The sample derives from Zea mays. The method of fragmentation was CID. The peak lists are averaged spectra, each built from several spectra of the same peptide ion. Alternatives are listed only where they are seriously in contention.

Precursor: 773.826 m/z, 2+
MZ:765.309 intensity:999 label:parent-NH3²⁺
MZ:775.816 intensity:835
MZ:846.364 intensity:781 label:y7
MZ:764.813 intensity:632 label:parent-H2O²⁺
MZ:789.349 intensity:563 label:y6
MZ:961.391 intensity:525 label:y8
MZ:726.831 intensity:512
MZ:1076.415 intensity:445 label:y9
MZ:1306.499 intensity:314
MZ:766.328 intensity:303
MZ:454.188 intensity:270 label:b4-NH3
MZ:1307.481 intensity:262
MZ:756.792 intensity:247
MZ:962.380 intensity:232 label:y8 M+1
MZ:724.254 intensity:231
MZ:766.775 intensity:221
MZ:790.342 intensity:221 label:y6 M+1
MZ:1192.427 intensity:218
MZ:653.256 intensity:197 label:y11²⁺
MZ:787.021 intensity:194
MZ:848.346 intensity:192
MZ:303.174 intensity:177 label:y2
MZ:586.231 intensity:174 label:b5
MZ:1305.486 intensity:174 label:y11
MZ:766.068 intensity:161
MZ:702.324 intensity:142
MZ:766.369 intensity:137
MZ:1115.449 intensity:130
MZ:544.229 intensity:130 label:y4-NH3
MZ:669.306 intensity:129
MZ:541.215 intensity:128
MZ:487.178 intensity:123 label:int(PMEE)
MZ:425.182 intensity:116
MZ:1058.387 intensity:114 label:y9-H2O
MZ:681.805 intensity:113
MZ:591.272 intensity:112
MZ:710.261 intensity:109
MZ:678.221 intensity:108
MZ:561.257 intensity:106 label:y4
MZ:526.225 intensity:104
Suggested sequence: QINDDN(+0.98)GPMEEQR [0.99]
Modifications: deamidation on N6 | Chemical formula: C60H95N19O27S | Calculated mass: 1545.6366 Da | Explained intensity: 54%